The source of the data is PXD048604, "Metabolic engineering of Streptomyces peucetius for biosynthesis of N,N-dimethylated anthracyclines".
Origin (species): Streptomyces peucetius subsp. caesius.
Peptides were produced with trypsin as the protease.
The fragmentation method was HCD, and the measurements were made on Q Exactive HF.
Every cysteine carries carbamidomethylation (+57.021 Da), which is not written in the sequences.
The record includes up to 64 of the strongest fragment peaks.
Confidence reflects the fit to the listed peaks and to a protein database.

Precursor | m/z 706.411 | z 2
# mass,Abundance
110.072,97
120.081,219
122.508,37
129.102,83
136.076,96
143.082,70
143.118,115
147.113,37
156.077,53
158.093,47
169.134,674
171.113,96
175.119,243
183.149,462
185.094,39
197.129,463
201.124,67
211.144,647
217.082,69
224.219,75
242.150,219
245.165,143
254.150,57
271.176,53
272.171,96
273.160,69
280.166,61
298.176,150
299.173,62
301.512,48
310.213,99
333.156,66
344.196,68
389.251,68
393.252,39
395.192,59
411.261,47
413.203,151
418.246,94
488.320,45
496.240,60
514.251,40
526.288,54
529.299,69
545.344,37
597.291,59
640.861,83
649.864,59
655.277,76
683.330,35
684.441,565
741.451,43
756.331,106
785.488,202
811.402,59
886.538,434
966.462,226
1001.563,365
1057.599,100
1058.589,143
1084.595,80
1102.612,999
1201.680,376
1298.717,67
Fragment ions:
m/z 175.119: y1 +R
m/z 389.251: y3 +TL
m/z 488.320: y4 +V
m/z 684.441: y6 +PV
m/z 785.488: y7 +T
m/z 393.252: y7(2+)
m/z 886.538: y8 +T
m/z 1001.563: y9 +D
m/z 1102.612: y10 +T
m/z 1201.680: y11 +V
m/z 649.864: y12(2+) +P
m/z 211.144: b2 +LP
m/z 310.213: b3 +V
m/z 411.261: b4 +T
m/z 526.288: b5 +D
m/z 158.093: y1-NH3
m/z 271.176: y2-NH3
m/z 1084.595: y10-H2O
m/z 640.861: y12-H2O(2+)
m/z 183.149: a2
m/z 169.134: int PV-CO
m/z 197.129: int PV
m/z 201.124: int VT
m/z 217.082: int TD
m/z 280.166: int PVT-H2O
m/z 298.176: int PVT
m/z 413.203: int PVTD
m/z 514.251: int PVTDT
Putative peptide: LPVTDTTPVVTLR
Confidence in the match: 0.99
Modifications: none
Theoretical neutral mass: 1410.8082 Da
Intensity explained: 68%
Bond coverage: 10 of 12
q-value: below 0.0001
From protein: Threonine synthase (thrC, A0ABY6IEM2)
Organism: Streptomyces peucetius
Measured neutral mass: 1410.807 Da
Further peaks fit a co-eluting peptide: GIAGFPLTGGEQQH, charge 2, m/z 706.35; its peaks: y1 156.077, b2 171.113, b3 242.150, b4 299.173, y6 655.277, y7 756.331, y9 966.462